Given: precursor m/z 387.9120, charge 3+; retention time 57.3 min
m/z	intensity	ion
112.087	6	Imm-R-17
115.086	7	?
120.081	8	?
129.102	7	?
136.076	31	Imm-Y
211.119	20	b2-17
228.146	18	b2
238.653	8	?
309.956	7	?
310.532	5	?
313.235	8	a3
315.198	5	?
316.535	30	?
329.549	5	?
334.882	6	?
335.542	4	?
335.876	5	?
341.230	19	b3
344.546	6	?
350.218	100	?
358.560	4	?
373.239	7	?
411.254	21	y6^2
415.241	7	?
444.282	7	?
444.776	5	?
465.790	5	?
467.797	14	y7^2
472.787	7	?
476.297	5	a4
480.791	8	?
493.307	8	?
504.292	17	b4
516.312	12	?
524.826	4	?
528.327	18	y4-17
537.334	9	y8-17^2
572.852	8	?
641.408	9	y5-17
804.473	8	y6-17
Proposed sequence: ARIYIRRTL (0.90)
Modified residues: none
Precursor mass error: -0.0 ppm
Share of listed intensity explained: 42%
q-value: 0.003
Neutral mass: 1160.714 Da
Order not shown by the fragments: A1-R2, I5-L9

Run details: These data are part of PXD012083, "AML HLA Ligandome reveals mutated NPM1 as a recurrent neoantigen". The sample derives from Homo sapiens. Recorded for this sample: material: peripheral blood mononuclear cells; clinical group: acute myeloid leukemia; extract: HLA-bound peptides (immunoprecipitation). Prep note: protease digestion skipped. These are HCD spectra.